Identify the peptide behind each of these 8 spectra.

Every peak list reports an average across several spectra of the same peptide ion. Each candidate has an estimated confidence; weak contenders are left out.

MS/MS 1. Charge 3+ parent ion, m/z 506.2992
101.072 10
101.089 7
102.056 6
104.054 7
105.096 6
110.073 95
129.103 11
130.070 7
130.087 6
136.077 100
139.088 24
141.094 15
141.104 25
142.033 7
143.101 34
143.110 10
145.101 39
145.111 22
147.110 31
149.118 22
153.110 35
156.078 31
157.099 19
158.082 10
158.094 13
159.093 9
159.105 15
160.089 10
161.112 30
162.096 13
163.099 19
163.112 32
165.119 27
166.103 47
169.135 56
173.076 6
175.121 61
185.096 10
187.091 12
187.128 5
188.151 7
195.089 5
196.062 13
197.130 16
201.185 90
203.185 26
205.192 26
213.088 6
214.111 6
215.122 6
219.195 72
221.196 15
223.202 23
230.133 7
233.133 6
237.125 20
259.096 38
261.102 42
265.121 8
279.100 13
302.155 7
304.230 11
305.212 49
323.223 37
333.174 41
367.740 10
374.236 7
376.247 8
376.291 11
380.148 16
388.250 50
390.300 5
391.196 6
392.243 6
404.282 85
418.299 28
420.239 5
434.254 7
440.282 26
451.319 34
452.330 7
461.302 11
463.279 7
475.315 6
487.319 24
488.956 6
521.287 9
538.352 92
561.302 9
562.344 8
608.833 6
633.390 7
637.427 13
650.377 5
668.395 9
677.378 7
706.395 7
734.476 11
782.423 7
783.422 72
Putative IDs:
#1 (itraq8)-VTYDPVSK(itraq8) (0.99)
Elemental formula: C55[13C]14H113N15[15N]2O20; Bond coverage: 6 of 7
Interpreted peaks: {"136.077": "imm. Y", "538.352": "y2", "404.282": "b1", "783.422": "b4", "305.212": "intact tag", "451.319": "y1", "487.319": "b2-H2O", "380.148": "TYD internal", "637.427": "y3", "376.291": "a1", "734.476": "y4", "367.740": "y4++", "668.395": "b3", "452.330": "y1 isotope"}

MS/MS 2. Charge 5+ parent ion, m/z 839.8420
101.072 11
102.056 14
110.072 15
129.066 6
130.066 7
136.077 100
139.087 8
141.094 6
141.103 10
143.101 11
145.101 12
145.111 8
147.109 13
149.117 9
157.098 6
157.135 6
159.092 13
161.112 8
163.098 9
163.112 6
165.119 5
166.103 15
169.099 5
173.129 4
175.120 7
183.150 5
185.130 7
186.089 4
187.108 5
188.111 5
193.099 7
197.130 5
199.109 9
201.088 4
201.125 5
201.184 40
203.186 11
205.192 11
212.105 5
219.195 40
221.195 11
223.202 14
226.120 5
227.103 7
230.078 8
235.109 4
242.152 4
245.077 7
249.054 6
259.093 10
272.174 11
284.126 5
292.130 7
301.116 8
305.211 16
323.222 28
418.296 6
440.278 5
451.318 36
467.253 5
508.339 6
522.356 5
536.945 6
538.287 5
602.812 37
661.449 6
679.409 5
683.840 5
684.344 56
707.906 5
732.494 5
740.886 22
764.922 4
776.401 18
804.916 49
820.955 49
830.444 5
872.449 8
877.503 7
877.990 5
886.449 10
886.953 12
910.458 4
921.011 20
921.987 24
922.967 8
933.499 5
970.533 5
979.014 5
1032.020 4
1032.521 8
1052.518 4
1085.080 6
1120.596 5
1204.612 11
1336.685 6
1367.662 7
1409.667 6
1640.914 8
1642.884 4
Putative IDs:
#1 (itraq8)-VREEDAAEYIAGYALANDVSLPEESFYRPAIK(itraq8) (0.99)
Elemental formula: C175[13C]14H292N46[15N]2O59; Bond coverage: 17 of 31
Interpreted peaks: {"136.077": "imm. Y", "684.344": "b9++", "804.916": "b12++", "820.955": "y11++", "602.812": "b8++", "451.318": "y1", "740.886": "b10++", "921.011": "y13++", "776.401": "b11++", "305.211": "intact tag", "102.056": "imm. E", "886.953": "b13++ isotope", "1204.612": "b8", "101.072": "AG-CO internal", "141.103": "PA-CO internal", "259.093": "EE internal", "886.449": "b13++", "199.109": "PE-CO internal", "230.078": "ND internal", "301.116": "AND internal", "1640.914": "y11", "1367.662": "b9", "245.077": "ED internal", "185.130": "IA internal", "877.503": "y12++", "227.103": "PE internal", "292.130": "AGY internal", "1085.080": "y16++", "157.135": "IA-CO internal", "129.066": "AG internal", "201.125": "SL internal", "1120.596": "y17++", "538.287": "b7++", "970.533": "y14++", "169.099": "PA internal", "707.906": "y9++", "467.253": "b5++", "187.108": "VS internal", "732.494": "y4", "877.990": "y12++ isotope", "933.499": "b5", "173.129": "SL-CO internal", "201.088": "AE internal", "186.089": "AN internal", "235.109": "YA internal", "242.152": "IAG internal"}

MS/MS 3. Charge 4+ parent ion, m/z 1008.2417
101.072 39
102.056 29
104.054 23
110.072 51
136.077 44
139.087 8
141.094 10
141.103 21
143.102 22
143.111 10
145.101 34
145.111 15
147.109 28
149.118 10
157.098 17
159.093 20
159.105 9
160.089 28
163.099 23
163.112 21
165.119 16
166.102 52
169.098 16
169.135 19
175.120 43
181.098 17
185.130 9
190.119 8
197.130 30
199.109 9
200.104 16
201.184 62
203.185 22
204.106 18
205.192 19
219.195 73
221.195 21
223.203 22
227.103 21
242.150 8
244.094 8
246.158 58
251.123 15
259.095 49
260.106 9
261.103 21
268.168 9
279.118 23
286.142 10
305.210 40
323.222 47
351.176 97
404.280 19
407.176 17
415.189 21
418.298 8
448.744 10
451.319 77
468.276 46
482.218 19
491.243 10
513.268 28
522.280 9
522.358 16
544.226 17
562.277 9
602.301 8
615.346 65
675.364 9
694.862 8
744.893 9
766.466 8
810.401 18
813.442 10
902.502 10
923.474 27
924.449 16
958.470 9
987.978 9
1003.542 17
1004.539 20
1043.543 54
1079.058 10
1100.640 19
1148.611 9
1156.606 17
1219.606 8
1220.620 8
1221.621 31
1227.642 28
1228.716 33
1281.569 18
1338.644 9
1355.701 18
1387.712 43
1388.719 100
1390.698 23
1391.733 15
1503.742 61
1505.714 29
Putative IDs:
#1 (itraq8)-YFPTTELAQIGDETADGIYHPTEFSPLSHFDAR (0.90)
Elemental formula: C176[13C]7H265N44[15N]O58; Bond coverage: 12 of 32
Interpreted peaks: {"615.346": "b2", "1503.742": "y13", "246.158": "y2", "1043.543": "b6", "110.072": "imm. H", "468.276": "b1", "136.077": "imm. Y", "175.120": "y1", "305.210": "intact tag", "101.072": "imm. Q", "102.056": "imm. E", "1227.642": "b8", "415.189": "IGDE internal", "1281.569": "y23++", "1355.701": "b9", "1156.606": "b7", "181.098": "y3++", "924.449": "y8-H2O", "491.243": "y4-NH3", "286.142": "IGD internal", "813.442": "b4", "1338.644": "b9-NH3", "244.094": "ADG internal"}

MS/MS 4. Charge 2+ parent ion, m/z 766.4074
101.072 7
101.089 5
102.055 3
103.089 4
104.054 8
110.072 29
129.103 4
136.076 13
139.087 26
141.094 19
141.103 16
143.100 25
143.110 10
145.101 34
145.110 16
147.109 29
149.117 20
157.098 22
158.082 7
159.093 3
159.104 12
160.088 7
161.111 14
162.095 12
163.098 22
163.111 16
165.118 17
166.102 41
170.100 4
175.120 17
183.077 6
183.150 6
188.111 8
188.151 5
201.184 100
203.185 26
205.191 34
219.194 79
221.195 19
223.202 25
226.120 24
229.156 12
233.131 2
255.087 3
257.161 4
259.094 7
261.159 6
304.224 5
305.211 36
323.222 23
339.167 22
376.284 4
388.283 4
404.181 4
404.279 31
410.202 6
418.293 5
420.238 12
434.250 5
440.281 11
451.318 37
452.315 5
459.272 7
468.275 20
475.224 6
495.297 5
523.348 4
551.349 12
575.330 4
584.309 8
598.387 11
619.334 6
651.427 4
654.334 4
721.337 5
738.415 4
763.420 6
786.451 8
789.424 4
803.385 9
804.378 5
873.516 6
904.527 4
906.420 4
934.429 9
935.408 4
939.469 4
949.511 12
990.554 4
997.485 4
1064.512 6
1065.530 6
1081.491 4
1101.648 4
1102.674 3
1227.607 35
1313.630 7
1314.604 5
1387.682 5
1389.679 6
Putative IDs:
#1 (itraq8)-YDYGMFK(itraq8) (0.90)
Elemental formula: C58[13C]14H106N14[15N]2O18S; Bond coverage: 6 of 6
Interpreted peaks: {"451.318": "y1", "305.211": "intact tag", "468.275": "b1", "136.076": "imm. Y", "949.511": "y5", "440.281": "a1", "598.387": "y2", "803.385": "b4", "934.429": "b5", "104.054": "imm. M", "786.451": "y4", "452.315": "y1 isotope", "804.378": "b4 isotope", "1081.491": "b6", "906.420": "a5"}

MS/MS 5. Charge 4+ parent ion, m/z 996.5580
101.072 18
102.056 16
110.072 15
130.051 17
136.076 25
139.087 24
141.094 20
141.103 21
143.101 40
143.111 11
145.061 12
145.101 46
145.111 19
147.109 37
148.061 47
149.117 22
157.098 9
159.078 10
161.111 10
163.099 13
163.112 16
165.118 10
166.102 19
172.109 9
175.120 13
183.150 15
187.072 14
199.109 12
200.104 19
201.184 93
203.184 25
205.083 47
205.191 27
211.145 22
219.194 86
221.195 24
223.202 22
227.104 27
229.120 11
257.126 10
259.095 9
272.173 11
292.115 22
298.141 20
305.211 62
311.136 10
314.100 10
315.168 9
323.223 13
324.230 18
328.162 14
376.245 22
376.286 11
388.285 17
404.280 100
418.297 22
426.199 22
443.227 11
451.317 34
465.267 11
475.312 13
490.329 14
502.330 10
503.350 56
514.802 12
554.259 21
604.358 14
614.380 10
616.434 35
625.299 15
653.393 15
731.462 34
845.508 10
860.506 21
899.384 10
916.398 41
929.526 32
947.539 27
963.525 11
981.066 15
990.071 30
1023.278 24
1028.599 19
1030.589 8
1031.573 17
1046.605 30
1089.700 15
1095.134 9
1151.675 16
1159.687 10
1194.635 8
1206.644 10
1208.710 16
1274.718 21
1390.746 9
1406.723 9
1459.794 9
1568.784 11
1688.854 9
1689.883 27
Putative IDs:
#1 (itraq8)-VVIDESVIDGQSK(itraq8)PLLIYGK(itraq8)PEAQQASGE (0.99)
Elemental formula: C156[13C]21H292N43[15N]3O56; Bond coverage: 18 of 28
Interpreted peaks: {"404.280": "b1", "305.211": "intact tag", "503.350": "b2", "148.061": "y1", "205.083": "y2", "916.398": "y9", "616.434": "b3", "731.462": "b4", "929.526": "b6-H2O", "1046.605": "b7", "990.071": "b13++", "947.539": "b6", "136.076": "imm. Y", "1023.278": "b20+++", "426.199": "PEAQ internal", "292.115": "y3", "860.506": "b5", "1274.718": "b9", "554.259": "PEAQQ internal", "298.141": "PEA internal", "1028.599": "b7-H2O", "101.072": "imm. Q", "324.230": "PLL internal", "130.051": "y1-H2O", "1151.675": "b16++", "102.056": "imm. E", "653.393": "YGK(itraq8) internal", "981.066": "b13-H2O++", "625.299": "PEAQQA internal", "328.162": "AQQ internal", "187.072": "y2-H2O", "376.286": "a1", "1568.784": "y12", "1159.687": "b8", "899.384": "y9-NH3", "1459.794": "b11", "1095.134": "b15++"}

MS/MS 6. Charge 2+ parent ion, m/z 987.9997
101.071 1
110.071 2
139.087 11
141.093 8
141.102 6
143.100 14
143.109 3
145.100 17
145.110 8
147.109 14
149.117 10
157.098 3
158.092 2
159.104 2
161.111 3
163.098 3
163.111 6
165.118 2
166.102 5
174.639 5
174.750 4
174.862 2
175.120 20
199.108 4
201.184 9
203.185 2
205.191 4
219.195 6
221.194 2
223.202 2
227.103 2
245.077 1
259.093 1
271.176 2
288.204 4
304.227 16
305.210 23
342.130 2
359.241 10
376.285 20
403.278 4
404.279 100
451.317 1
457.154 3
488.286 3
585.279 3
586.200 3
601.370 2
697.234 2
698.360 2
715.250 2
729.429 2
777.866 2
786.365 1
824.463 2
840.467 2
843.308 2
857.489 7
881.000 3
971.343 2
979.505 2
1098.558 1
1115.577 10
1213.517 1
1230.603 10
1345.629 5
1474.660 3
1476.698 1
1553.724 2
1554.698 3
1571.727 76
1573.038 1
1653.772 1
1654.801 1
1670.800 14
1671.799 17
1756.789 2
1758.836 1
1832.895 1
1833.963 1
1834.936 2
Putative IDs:
#1 (itraq8)-VPEDDEEQQLEALR (0.99)
Elemental formula: C76[13C]7H135N22[15N]O32; Bond coverage: 12 of 13
Interpreted peaks: {"404.279": "b1", "1571.727": "y13", "305.210": "intact tag", "376.285": "a1", "175.120": "y1", "1230.603": "y10", "359.241": "y3", "1115.577": "y9", "857.489": "y7", "1345.629": "y11", "199.108": "PE-CO internal", "288.204": "y2", "1554.698": "y13-NH3", "457.154": "PEDD internal", "1474.660": "y12", "488.286": "y4", "586.200": "PEDDE internal", "601.370": "y5", "227.103": "PE internal", "158.092": "y1-NH3", "729.429": "y6", "342.130": "PED internal", "840.467": "y7-NH3", "715.250": "PEDDEE internal", "1553.724": "y13-H2O", "271.176": "y2-NH3", "101.071": "imm. Q", "259.093": "EE internal", "786.365": "y13++", "1098.558": "y9-NH3", "245.077": "ED internal"}

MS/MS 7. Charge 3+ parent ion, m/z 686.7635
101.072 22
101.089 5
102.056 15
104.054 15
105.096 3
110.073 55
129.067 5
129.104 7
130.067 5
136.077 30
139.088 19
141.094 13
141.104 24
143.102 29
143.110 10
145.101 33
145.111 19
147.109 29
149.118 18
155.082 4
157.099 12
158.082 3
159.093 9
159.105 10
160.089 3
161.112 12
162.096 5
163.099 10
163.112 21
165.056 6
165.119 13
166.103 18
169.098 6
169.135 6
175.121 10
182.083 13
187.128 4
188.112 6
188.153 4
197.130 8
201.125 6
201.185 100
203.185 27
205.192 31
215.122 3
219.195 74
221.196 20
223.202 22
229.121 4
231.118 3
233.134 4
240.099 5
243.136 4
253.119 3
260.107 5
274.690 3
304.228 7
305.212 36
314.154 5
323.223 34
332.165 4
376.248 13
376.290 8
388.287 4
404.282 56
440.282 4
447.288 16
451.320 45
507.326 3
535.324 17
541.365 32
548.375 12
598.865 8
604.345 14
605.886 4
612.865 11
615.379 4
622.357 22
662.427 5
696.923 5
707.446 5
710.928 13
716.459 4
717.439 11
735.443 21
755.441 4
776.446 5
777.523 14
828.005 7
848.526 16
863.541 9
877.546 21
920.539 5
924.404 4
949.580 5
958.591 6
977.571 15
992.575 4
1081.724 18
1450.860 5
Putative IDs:
#1 (itraq8)-VMSLLEPTK(itraq8)K(itraq8) (0.99)
Elemental formula: C72[13C]21H164N21[15N]3O24S; Bond coverage: 7 of 9
Interpreted peaks: {"404.282": "b1", "451.320": "y1", "305.212": "intact tag", "541.365": "y4++", "622.357": "b3", "735.443": "b4", "1081.724": "y4", "535.324": "b2", "848.526": "b5", "977.571": "b6", "102.056": "imm. E", "104.054": "imm. M", "604.345": "b3-H2O", "376.290": "a1", "828.005": "y9++", "949.580": "a6", "314.154": "MSL-H2O internal", "662.427": "y6++", "707.446": "a4", "605.886": "y5++", "332.165": "MSL internal", "507.326": "a2"}

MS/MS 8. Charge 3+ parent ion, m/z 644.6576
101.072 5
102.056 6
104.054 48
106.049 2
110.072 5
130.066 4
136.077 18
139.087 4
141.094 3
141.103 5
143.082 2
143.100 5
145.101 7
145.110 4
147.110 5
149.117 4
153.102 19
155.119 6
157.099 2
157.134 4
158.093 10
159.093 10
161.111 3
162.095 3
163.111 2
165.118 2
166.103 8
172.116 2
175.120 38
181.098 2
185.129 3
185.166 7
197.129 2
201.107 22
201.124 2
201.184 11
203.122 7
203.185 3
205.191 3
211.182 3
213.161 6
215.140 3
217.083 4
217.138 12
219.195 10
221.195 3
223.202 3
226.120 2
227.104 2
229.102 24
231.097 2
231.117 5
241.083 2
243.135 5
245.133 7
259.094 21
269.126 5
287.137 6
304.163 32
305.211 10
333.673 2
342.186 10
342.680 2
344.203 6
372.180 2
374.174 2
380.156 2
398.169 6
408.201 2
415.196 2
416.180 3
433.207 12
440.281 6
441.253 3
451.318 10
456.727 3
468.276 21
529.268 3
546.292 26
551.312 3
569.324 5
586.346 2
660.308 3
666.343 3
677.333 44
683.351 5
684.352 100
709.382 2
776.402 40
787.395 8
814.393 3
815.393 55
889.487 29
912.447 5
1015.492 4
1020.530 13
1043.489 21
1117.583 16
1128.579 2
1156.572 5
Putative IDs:
#1 (itraq8)-YTDMPMLVMLEER (0.99)
Elemental formula: C77[13C]7H138N19[15N]O25S3; Bond coverage: 12 of 12
Interpreted peaks: {"684.352": "b3", "815.393": "b4", "104.054": "imm. M", "677.333": "y5", "776.402": "y6", "175.120": "y1", "304.163": "y2", "889.487": "y7", "546.292": "y4", "229.102": "MP internal", "201.107": "MP-CO internal", "468.276": "b1", "259.094": "EE internal", "1043.489": "b6", "136.077": "imm. Y", "1117.583": "y9", "1020.530": "y8", "433.207": "y3", "217.138": "ML-CO internal", "158.093": "y1-NH3", "342.186": "PML internal", "305.211": "intact tag", "787.395": "a4", "245.133": "ML internal", "203.122": "VM-CO internal", "185.166": "LV-CO internal", "102.056": "imm. E", "440.281": "a1", "213.161": "LV internal", "287.137": "y2-NH3", "344.203": "MLV internal", "231.117": "VM internal", "912.447": "b5", "243.135": "LE internal", "1156.572": "b7", "569.324": "b2", "217.083": "TD internal", "1015.492": "a6", "666.343": "b3-H2O", "551.312": "b2-H2O", "215.140": "LE-CO internal", "416.180": "y3-NH3", "529.268": "y4-NH3", "441.253": "PMLV internal", "660.308": "y5-NH3", "374.174": "MLE internal", "415.196": "y3-H2O", "241.083": "EE-H2O internal", "372.180": "LEE internal", "231.097": "EE-CO internal", "1128.579": "a7"}

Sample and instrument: The biological source of the sample is Escherichia coli. Fragmentation method: HCD.